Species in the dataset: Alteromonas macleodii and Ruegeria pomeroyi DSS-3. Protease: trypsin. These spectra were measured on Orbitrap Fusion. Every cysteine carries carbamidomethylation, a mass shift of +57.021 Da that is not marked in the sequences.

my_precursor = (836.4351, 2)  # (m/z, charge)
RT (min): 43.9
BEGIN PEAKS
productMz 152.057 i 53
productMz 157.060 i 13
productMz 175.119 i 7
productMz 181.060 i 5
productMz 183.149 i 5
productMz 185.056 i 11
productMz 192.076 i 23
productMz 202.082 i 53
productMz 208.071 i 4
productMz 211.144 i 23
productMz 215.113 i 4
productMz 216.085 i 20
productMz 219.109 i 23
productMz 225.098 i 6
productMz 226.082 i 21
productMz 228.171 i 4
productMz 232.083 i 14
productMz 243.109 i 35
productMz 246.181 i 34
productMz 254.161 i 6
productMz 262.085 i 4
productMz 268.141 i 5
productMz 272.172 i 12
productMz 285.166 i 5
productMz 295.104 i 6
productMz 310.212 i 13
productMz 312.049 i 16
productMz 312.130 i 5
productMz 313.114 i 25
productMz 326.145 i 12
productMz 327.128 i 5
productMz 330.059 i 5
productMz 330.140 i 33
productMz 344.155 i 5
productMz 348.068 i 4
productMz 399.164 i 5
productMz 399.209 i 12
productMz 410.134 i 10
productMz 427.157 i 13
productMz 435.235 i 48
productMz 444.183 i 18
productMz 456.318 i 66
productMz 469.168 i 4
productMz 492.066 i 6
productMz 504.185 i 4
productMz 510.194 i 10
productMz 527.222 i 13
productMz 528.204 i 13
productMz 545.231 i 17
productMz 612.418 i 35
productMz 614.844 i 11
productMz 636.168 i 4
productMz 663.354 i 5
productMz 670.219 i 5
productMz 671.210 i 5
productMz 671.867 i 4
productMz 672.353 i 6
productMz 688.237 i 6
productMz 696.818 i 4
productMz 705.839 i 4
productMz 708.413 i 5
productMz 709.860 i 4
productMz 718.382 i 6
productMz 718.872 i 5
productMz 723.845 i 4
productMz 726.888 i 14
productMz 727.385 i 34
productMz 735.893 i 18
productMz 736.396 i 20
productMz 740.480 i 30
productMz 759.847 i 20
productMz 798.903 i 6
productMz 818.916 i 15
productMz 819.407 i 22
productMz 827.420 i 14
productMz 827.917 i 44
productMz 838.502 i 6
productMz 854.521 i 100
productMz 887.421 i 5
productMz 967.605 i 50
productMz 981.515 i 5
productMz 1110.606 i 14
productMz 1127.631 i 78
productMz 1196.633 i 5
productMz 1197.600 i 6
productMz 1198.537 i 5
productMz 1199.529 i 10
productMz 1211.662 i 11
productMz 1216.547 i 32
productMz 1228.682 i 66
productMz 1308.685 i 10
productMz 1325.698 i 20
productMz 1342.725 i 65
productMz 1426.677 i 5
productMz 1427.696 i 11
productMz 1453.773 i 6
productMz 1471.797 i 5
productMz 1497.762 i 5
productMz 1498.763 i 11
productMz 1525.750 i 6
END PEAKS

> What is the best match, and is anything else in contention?
  SNQNTCINQRPLVK (confidence 99%)

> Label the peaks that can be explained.
y7 854.521
y9 1127.631
y4 456.318
y10 1228.682
y11 1342.725
b2 202.082
y8 967.605
prec-NH3^2 827.917
internal NQ 243.109
y5 612.418
y12-NH3^2 727.385
y2 246.181
b3 330.140
b10 1216.547
y6 740.480
b3-NH3 313.114
internal PL 211.144
y12^2 isotope 736.396
y11-NH3 1325.698
y12^2 735.893
b4 444.183
b5 545.231
y12-H2O^2 726.888
y9-NH3 1110.606
prec-H2O^2 827.420
b4-NH3 427.157
b5-H2O 527.222
b5-NH3 528.204
internal PLV 310.212
internal QNT-H2O 326.145
internal NQR 399.209
y10-NH3 1211.662
b2-NH3 185.056
y10^2 614.844
b10-NH3 1199.529
b13 1525.750
internal RP 254.161
b6-NH3 688.237
b10-H2O 1198.537
internal PL-CO 183.149
a13 1497.762
b3-H2O 312.130
internal QNT 344.155
internal QR 285.166
b12 1426.677
y11-NH3^2 663.354
internal TC 262.085
y2-H2O 228.171
y11^2 671.867
internal QNTC 504.185
internal NQ-CO 215.113

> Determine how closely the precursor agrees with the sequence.
Compared with the calculated m/z (836.4334), the error amounts to +2.0 ppm.

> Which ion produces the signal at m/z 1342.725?
The ion y11 accounts for m/z 1342.725: the last 11 residues (NTCINQRPLVK), charge 1+.

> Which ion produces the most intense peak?
It is y7 at m/z 854.521: the last 7 residues (NQRPLVK), charge 1+.

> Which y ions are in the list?
y2, y4, y5, y6, y7, y8, y9, y10, y11 and y12.